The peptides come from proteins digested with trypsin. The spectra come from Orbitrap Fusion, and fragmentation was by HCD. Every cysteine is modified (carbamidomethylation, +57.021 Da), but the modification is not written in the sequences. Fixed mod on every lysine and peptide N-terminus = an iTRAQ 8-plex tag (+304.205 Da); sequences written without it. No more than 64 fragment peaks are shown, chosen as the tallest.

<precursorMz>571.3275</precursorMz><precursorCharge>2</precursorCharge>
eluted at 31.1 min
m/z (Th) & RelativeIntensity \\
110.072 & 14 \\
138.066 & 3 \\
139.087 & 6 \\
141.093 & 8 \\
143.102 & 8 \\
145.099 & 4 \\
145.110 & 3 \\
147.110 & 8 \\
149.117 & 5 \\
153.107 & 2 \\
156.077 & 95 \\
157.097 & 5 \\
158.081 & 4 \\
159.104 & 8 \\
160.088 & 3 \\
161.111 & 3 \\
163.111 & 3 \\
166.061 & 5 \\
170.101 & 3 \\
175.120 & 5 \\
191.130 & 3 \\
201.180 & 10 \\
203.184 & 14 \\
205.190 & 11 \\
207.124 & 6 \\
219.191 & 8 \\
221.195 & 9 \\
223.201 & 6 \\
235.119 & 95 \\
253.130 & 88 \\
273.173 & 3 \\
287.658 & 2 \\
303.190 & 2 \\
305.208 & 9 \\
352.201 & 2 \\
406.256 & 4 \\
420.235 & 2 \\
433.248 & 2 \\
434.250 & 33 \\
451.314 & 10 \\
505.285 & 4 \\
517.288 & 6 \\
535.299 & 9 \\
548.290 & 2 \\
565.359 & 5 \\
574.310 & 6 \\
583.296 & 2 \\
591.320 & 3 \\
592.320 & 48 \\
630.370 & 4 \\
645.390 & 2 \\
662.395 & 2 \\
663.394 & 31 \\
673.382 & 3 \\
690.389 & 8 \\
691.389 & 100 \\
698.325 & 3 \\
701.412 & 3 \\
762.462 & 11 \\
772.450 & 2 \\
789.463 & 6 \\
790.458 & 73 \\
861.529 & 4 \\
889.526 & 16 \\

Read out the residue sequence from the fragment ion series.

The precursor ion at m/z 571.3275 carries charge 2+, so its neutral mass is 1140.640 Da.

y series from the C-terminal end, starting value H2O + H+ (19.018):
y1 156.077: +137.059 = H
y2 253.130: +97.053 = P
y3 352.201: +99.071 = V
Last y -> MH+ (whole peptide): 789.45 = a gap (residues unknown)

b series, read from the N-terminus, starting from a proton (1.007):
b1 434.250: +433.243 = E with the terminal +304.21
b2 535.299: +101.049 = T
b3 592.320: +57.021 = G
b4 691.389: +99.069 = V
b5 790.458: +99.069 = V
b6 889.526: +99.068 = V
Step from the final b ion to the whole peptide (MH+ - H2O): 234.11 = a gap that may be A + Y, or F + S, or H + P (this step gives no order)

Peptide match ETGVVVPH; calc. mass 1140.645 Da.

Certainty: very strong, 99%
Matched peaks:
y1: 156.077
y2: 253.130
y3: 352.201
b1: 434.250
b2: 535.299
b3: 592.320
b4: 691.389
b5: 790.458
b6: 889.526
y1-H2O: 138.066
y2-H2O: 235.119
y7-H2O: 690.389
b2-H2O: 517.288
b3-H2O: 574.310
b4-H2O: 673.382
b5-H2O: 772.450
a1: 406.256
a4: 663.394
a5: 762.462
a6: 861.529
GV internal: 157.097
imm(H): 110.072